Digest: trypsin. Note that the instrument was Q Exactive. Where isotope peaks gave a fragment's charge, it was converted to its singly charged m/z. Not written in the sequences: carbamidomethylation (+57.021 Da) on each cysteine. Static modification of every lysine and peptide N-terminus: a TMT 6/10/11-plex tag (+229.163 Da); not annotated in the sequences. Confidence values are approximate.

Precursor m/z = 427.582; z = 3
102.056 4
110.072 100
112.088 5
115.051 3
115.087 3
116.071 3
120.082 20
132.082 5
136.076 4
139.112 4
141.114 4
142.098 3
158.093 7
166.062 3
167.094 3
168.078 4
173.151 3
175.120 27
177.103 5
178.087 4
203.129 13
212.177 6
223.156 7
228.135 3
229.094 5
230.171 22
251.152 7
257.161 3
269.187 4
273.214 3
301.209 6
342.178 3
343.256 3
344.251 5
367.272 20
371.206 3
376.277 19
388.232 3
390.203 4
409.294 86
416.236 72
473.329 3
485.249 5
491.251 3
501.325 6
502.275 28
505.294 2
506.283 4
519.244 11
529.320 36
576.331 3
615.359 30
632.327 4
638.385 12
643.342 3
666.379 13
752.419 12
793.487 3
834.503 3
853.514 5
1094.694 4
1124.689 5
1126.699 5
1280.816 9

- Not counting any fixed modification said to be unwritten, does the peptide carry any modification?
  None to report.

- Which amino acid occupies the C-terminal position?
  Residue: arginine (R).

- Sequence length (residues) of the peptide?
  Residue count: 9.

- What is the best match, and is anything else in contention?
  ADLHINNVR
ID confidence: 99%
Other contenders: nothing close

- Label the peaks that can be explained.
  110.07 immonium H | 112.09 immonium R-NH3 | 158.09 y(1)-NH3 | 175.12 y(1) | 223.16 internal LH-CO | 228.14 internal IN | 229.09 internal NN | 230.17 whole tag | 251.15 internal LH | 257.16 y(2)-NH3 | 273.21 a(1) | 301.21 b(1) | 342.18 internal INN | 371.21 y(3)-NH3 | 388.23 y(3) | 416.24 b(2) | 485.25 y(4)-NH3 | 501.33 a(3) | 502.28 y(4) | 529.32 b(3) | 615.36 y(5) | 638.39 a(4) | 666.38 b(4) | 752.42 y(6)

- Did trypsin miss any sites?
  Missed cleavages: none.

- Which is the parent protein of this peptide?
  Probable extra-cytoplasmic solute receptor (H16_A2772, Q0K820), residues 136 to 144.

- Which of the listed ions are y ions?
  y1, y3, y4, y5 and y6.